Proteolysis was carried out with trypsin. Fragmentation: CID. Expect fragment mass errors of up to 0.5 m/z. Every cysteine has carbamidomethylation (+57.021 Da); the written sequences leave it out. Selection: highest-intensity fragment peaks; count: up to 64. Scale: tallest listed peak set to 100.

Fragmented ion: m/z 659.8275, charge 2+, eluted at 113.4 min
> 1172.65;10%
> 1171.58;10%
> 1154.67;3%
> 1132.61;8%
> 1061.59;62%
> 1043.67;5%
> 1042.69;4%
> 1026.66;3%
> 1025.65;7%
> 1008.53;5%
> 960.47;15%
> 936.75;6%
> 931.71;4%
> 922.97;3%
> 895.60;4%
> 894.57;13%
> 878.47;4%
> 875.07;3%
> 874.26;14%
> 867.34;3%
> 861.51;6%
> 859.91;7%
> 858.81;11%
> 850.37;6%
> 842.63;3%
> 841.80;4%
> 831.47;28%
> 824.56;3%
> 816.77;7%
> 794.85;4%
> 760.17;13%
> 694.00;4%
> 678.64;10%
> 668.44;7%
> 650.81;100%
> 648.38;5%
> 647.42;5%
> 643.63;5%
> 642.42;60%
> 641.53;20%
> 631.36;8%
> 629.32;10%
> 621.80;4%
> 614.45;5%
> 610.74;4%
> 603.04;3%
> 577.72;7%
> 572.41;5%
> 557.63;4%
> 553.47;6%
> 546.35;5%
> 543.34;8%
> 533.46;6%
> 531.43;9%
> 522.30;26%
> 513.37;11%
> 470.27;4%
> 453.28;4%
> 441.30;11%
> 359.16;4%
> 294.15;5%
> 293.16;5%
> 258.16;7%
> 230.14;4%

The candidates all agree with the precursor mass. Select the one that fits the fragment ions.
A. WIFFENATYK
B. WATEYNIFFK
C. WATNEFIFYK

Result: B, WATEYNIFFK. The b and y ions that match come to 2 for A, 14 for B and 7 for C.

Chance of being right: 0.99
Annotation: y(2) 294.15, y(3) 441.30, y(5) 668.44, y(6) 831.47, y(7) 960.47, y(8) 1061.59, y(8) 2+ 531.43, y(9) 1132.61, b(2) 258.16, b(3) 359.16, b(7) 878.47, b(8) 1025.65, y(8)-H2O 1043.67, y(8)-H2O 2+ 522.30, b(4)-H2O 470.27, b(7)-NH3 861.51, b(8)-NH3 1008.53, b(9)-H2O 1154.67, a(2) 230.14, precursor-H2O 2+ 650.81, b(8) 13C 1026.66